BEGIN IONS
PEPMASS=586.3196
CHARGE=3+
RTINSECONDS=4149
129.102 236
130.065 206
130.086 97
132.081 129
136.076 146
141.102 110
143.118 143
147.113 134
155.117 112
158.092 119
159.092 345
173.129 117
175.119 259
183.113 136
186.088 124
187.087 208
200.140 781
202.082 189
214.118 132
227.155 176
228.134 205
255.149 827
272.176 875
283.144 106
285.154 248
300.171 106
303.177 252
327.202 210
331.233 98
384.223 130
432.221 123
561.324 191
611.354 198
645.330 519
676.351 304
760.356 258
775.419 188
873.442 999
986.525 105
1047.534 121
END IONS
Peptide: NIVVNAVSGGAVDTEALK
Est. probability: 99%
PTMs: none
Error: +0.2 ppm
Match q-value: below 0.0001
Source protein: Enoyl-[acyl-carrier-protein] reductase [NADPH] (fabL, A0A0B6AY38)
Order not shown by the fragments: N1-I2, V4-A6, S8-A11, T14-E15, A16-L17
Assignments: 129.102 = y1-H2O | 130.086 = y1-NH3 | 147.113 = y1 | 186.088 = int. GGA | 200.140 = a2 | 202.082 = int. SGG | 228.134 = b2 | 285.154 = int. VNA | 327.202 = b3 | 331.233 = y3 | 384.223 = int. VVNA | 561.324 = y5 | 611.354 = b6 | 676.351 = y6 | 775.419 = y7 | 1047.534 = y11
Another precursor seems to contribute: WILDNVEGAR, charge 2, m/z 586.81; its peaks: 175.119 = y1 | 300.171 = b2 | 303.177 = y3 | 432.221 = y4 | 645.330 = y6 | 760.356 = y7 | 873.442 = y8 | 986.525 = y9

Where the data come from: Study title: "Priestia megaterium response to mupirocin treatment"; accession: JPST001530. The specimen is from Priestia megaterium NBRC 15308 = ATCC 14581. The sample: strain: NBRC 15308 (ATCC 14581). Digestion: trypsin. Instrument = Q Exactive.